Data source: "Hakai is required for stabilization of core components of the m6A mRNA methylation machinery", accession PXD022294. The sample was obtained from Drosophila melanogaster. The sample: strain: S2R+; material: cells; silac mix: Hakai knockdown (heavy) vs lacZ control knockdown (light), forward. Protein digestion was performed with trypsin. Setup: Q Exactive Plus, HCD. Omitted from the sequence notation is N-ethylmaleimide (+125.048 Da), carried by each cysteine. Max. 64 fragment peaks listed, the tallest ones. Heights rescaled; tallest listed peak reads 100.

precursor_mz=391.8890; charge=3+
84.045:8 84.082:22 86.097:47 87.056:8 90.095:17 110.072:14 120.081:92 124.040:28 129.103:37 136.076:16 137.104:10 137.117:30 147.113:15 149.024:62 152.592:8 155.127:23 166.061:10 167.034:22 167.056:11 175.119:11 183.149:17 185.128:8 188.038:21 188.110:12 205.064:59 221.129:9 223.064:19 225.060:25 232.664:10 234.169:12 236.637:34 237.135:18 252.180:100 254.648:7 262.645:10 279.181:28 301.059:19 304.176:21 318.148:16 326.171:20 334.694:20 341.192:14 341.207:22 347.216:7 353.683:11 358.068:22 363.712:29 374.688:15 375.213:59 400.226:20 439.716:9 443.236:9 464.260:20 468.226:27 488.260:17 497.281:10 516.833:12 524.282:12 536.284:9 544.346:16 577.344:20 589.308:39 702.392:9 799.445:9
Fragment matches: 84.045 is immonium E-H2O, 86.097 is immonium L/I, 110.072 is immonium H, 120.081 is immonium F, 137.117 is y1-H2O, 152.592 is b2++, 155.127 is y1, 188.110 is b3++, 236.637 is b4++, 304.176 is b2, 334.694 is b6-H2O++, 341.192 is y3, 347.216 is a3, 375.213 is b3, 400.226 is y7++, 488.260 is y4, 589.308 is y5, 702.392 is y6, 799.445 is y7
What it could be:
- R[+10.0083]HAPITFGEK[+8.0142] (prob. 0.99)
PTMs: a heavy SILAC label on R1 and a heavy SILAC label on K10 | Calculated monoisotopic mass: 1172.6421 Da | Precursor error: +2.6 ppm | Backbone bonds with an ion: 7 of 9 | Source protein: Apoptosis inhibitor 5 homolog (cass, Q9V431) | Residues: 458-467 | Species: Drosophila melanogaster | Residues whose order the peaks leave open: R1-H2, G8-E9